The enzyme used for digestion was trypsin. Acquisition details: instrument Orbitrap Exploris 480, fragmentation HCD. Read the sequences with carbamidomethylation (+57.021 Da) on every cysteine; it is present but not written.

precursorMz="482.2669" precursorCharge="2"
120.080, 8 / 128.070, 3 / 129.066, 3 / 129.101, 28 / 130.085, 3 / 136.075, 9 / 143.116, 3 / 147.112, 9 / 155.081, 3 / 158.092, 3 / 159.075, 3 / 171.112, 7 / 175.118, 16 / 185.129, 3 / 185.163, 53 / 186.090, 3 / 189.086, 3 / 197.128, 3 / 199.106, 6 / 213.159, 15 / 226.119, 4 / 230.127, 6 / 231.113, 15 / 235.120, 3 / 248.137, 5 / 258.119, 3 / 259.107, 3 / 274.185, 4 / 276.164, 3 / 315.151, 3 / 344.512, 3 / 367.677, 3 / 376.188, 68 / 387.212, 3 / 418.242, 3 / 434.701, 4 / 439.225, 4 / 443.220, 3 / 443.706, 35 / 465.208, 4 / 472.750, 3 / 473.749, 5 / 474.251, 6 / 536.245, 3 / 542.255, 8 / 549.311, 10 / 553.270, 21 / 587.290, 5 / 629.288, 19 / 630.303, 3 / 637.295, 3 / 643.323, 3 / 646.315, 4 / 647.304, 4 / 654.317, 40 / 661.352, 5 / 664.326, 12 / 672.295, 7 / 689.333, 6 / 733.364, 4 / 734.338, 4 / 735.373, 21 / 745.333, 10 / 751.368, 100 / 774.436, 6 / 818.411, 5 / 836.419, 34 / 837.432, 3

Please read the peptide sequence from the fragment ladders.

Precursor: m/z 482.2669; charge: 2+; neutral mass: 962.519 Da.

Take water plus a proton (19.018) as the start and read the y series from the C-terminus:
y1 175.118: +156.100 = R
y2 276.164: +101.046 = T
y3 439.225: +163.061 = Y
y4 553.270: +114.045 = N
y5 654.317: +101.047 = T
y6 751.368: +97.051 = P
Delta (MH+ - last y): 212.16 = a mass that would fit L/I + V

The steps fix [gap 212.16]PTNYTR, where a mass stands for residues that they leave open.

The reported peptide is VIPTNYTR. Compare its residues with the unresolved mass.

VI accounts for the 212.16 gap (calc. 212.152).
Its calculated mass is 962.519 Da, and the precursor gives 962.519.

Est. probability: 99%
Assignments:
mz,ion
136.075,Imm-Y
158.092,y1-NH3
171.112,int. PT-CO
175.118,y1
185.163,a2
199.106,int. PT
213.159,b2
276.164,y2
367.677,y6-NH3^2
376.188,y6^2
439.225,y3
473.749,prec-NH3^2
536.245,y4-NH3
553.270,y4
637.295,y5-NH3
654.317,y5
733.364,y6-H2O
734.338,y6-NH3
751.368,y6